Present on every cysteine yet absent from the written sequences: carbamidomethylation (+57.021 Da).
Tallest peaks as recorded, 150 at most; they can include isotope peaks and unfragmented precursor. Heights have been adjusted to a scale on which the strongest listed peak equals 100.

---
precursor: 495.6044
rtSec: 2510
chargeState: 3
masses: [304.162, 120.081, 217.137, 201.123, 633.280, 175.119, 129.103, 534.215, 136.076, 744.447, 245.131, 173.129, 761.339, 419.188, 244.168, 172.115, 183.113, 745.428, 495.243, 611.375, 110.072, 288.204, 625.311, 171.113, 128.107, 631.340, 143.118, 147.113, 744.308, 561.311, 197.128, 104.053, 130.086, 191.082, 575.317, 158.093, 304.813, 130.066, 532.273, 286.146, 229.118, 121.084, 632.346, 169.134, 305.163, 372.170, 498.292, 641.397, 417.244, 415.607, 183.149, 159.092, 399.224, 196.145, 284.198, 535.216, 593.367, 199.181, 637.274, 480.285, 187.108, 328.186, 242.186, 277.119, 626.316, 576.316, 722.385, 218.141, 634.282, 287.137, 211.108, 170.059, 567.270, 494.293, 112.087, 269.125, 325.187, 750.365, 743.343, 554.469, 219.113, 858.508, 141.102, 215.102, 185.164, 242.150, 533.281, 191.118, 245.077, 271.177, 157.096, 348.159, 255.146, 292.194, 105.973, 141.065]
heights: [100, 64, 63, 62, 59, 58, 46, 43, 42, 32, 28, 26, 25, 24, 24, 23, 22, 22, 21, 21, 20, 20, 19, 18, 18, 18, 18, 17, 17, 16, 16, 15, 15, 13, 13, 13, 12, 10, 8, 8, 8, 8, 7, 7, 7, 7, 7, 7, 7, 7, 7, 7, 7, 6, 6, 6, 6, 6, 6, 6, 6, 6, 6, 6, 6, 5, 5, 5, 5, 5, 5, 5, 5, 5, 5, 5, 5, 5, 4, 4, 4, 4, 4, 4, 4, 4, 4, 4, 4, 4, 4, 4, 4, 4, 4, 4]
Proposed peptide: [Acetyl]-LKDVLLQVDDER [0.80]
Precursor neutral mass: 1483.791 Da
Annotation:
| m/z | ion |
|---|---|
| 304.16 | y2 |
| 633.28 | y5 |
| 175.12 | y1 |
| 534.22 | y4 |
| 761.34 | y6 |
| 419.19 | y3 |
| 611.38 | b5 |
| 128.11 | a1 |
| 744.31 | y6-NH3 |
| 158.09 | y1-NH3 |
| 305.16 | y2 M+1 |
| 372.17 | y6-H2O++ |
| 498.29 | b4 |
| 399.22 | b3 |
| 284.20 | b2 |
| 535.22 | y4 M+1 |
| 593.37 | b5-H2O |
| 480.29 | b4-H2O |
| 328.19 | int(DVL) |
| 634.28 | y5 M+1 |
| 287.14 | y2-NH3 |
| 112.09 | imm R-NH3 |

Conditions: The sample originates from Homo sapiens. The proteins had been digested by trypsin. MS2 spectra: HCD, acquired on Q Exactive HF.